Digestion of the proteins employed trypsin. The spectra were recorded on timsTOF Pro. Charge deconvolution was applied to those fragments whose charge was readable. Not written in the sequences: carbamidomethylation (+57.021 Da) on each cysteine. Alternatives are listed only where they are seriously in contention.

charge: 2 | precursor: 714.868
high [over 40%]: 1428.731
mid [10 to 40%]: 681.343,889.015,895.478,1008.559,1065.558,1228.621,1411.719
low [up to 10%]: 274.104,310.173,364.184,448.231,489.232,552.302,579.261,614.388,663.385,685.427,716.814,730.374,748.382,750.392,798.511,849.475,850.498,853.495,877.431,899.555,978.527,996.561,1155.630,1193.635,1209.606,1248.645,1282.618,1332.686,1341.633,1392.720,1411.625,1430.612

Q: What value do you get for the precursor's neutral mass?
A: 1427.721 Da, the result of (m/z minus 1.00728) times 2.

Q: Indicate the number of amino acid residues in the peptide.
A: 11 residues.

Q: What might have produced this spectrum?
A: GSEFLK(hib)EELYK
Confidence: 0.90
Alternatives: none

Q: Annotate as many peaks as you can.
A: 1428.731 (p+), 895.478 (y6+), 681.343 (y5+), 1008.559 (y7+), 1155.630 (y8+), 552.302 (y4+), 748.382 (b6+), 877.431 (b7+), 310.173 (y2+), 274.104 (b3+), 730.374 (b6-H2O+), 1282.618 (b10+)

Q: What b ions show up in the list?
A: b3, b6, b7 and b10.